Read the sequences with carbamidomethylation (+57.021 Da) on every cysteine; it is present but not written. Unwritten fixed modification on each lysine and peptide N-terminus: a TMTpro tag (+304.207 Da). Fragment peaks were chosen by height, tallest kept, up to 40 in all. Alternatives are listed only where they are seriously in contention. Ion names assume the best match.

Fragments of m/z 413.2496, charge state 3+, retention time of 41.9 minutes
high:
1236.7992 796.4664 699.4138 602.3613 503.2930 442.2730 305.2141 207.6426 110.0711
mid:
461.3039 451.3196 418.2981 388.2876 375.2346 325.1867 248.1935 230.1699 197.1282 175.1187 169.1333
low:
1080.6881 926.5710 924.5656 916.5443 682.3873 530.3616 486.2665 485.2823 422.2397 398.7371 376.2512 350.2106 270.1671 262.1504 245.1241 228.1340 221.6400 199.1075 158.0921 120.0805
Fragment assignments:
mz,ion
175.1187,y1 +R
262.1504,y2 +S
375.2346,y3 +L
503.2930,y4 +Q
602.3613,y5 +V
699.4138,y6 +P
350.2106,y6++
796.4664,y7 +P
398.7371,y7++
442.2730,b1 +H
221.6400,b1++
270.1671,b2++ +P
158.0921,y1-NH3
245.1241,y2-NH3
485.2823,y4-H2O
486.2665,y4-NH3
682.3873,y6-NH3
169.1333,PV-CO internal
197.1282,PV internal
228.1340,VQ internal
325.1867,PVQ internal
422.2397,PPVQ internal
110.0711,imm H
305.2141,whole tag
Top hit: HPPVQLSR [99%]
Theoretical neutral mass: 1236.7263 Da
Matched intensity: 72%
Bonds covered: 7 of 7
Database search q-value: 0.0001

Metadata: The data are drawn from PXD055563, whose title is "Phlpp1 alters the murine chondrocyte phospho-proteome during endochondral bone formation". Derived from Mus musculus. Sample details: material: chondrocytes; extract: total protein (unenriched); fraction: 04. Digestion enzyme: trypsin. Acquisition instrument: Orbitrap Fusion Lumos.